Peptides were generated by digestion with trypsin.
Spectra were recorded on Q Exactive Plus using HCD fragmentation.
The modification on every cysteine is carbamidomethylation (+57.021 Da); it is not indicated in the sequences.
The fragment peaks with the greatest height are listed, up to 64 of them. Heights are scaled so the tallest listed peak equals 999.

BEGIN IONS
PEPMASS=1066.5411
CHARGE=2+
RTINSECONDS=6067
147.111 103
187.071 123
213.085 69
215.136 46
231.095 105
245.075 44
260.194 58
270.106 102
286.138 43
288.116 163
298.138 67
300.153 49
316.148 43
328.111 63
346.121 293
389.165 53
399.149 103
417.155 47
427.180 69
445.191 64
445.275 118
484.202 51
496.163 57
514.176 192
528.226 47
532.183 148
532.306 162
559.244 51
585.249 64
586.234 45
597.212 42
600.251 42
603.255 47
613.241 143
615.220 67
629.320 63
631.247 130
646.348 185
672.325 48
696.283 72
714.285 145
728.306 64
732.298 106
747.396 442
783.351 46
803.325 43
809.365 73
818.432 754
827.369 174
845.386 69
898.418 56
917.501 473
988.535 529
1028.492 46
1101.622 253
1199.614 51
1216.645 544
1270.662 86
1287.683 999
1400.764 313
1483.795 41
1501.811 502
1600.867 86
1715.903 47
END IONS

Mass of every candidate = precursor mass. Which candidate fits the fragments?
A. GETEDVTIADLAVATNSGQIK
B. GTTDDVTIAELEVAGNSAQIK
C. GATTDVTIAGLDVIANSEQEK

Candidate A, GETEDVTIADLAVATNSGQIK. Series b and y, matched ions: 23 for A, 2 for B and 1 for C.

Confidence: 99%
Peak identities:
147.111,y1+
187.071,b2+
213.085,internal ET-H2O
215.136,internal TI
231.095,internal ET
245.075,internal ED
260.194,y2+
270.106,b3-H2O+
288.116,b3+
298.138,internal DVT-H2O
300.153,internal IAD
316.148,internal DVT
328.111,internal TED-H2O
346.121,internal TED
389.165,a4+
399.149,b4-H2O+
417.155,b4+
445.191,internal TEDV
445.275,y4+
514.176,b5-H2O+
532.183,b5+
532.306,y5+
603.255,a6+
613.241,b6-H2O+
629.320,y6-NH3+
631.247,b6+
646.348,y6+
714.285,b7-H2O+
732.298,b7+
747.396,y7+
818.432,y8+
827.369,b8-H2O+
845.386,b8+
898.418,b9-H2O+
917.501,y9+
988.535,y10+
1101.622,y11+
1199.614,y12-NH3+
1216.645,y12+
1270.662,y13-NH3+
1287.683,y13+
1400.764,y14+
1483.795,y15-H2O+
1501.811,y15+
1600.867,y16+
1715.903,y17+